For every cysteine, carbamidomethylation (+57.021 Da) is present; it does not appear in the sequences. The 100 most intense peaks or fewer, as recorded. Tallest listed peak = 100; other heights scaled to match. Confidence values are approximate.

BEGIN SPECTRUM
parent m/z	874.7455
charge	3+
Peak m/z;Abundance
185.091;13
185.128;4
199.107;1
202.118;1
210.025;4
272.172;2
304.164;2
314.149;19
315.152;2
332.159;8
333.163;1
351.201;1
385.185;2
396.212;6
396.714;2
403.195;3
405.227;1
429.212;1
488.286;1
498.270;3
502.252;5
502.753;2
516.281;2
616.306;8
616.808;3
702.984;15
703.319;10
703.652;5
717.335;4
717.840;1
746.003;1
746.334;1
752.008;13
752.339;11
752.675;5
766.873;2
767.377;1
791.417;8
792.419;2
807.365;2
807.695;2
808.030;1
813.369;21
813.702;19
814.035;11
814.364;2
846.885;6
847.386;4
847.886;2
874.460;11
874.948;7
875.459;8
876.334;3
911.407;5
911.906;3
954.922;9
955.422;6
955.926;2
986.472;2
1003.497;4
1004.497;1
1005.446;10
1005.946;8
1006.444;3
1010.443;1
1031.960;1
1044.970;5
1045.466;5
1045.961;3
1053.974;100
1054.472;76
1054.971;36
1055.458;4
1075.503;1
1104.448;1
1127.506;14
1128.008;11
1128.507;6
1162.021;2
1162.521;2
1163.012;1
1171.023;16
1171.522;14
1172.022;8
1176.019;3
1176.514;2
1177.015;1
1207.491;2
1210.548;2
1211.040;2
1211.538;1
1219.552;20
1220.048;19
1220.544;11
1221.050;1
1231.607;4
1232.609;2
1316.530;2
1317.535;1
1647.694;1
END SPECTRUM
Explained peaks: 185.091 [internal PS] | 185.128 [b2] | 199.107 [internal PT] | 314.149 [internal PSF-18] | 315.152 [internal PSF-18+i] | 332.159 [internal PSF] | 333.163 [internal PSF+i] | 351.201 [b4-18] | 396.212 [y6^2] | 396.714 [y6^2+i] | 405.227 [y3] | 429.212 [internal PSFP] | 488.286 [a5] | 498.270 [b5-18] | 502.252 [y8^2] | 502.753 [y8^2+i] | 516.281 [b5] | 616.306 [y10^2] | 616.808 [y10^2+i] | 717.335 [y12^2] | 717.840 [y12^2+i] | 766.873 [y13^2] | 767.377 [y13^2+i] | 791.417 [y6] | 792.419 [y6+i] | 813.369 [y21^3] | 813.702 [y21^3+i] | 814.035 [y21^3+2i] | 814.364 [y21^3+3i] | 846.885 [y14^2] | 847.386 [y14^2+i] | 847.886 [y14^2+2i] | 911.407 [y15^2] | 911.906 [y15^2+i] | 954.922 [y16^2] | 955.422 [y16^2+i] | 955.926 [y16^2+2i] | 986.472 [y8-17] | 1003.497 [y8] | 1004.497 [y8+i] | 1005.446 [y17^2] | 1005.946 [y17^2+i] | 1006.444 [y17^2+2i] | 1044.970 [b19^2] | 1045.466 [b19^2+i] | 1045.961 [b19^2+2i] | 1053.974 [y18^2] | 1054.472 [y18^2+i] | 1054.971 [y18^2+2i] | 1055.458 [y18^2+3i] | 1127.506 [y19^2] | 1128.008 [y19^2+i] | 1128.507 [y19^2+2i] | 1162.021 [y20-18^2] | 1162.521 [y20-18^2+i] | 1163.012 [y20-18^2+2i] | 1171.023 [y20^2] | 1171.522 [y20^2+i] | 1172.022 [y20^2+2i] | 1210.548 [y21-18^2] | 1211.040 [y21-18^2+i] | 1211.538 [y21-18^2+2i] | 1219.552 [y21^2] | 1220.048 [y21^2+i] | 1220.544 [y21^2+2i] | 1221.050 [y21^2+3i] | 1231.607 [y10] | 1232.609 [y10+i]
First choice: ALPSFPTSECVSDVEPDTREMVR
Confidence in the match: 99%
Competing matches: n/a
Mods: only the fixed ones
Precursor error: +1.7 ppm
Explained intensity: 82%

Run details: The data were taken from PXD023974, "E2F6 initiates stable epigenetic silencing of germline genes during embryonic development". Sample origin: Mus musculus. The study asks how the transcription factor E2F6, a PRC1.6 subunit, targets DNA methylation silencing to germline genes in early mouse embryonic development. For the proteomics part, anti-HA immunoprecipitations from nuclear extracts of mouse embryonic stem cells stably expressing 3xHA-E2F6 were compared with immunoprecipitations from untransfected control cells to identify E2F6 interaction partners. MS used: Q Exactive Plus.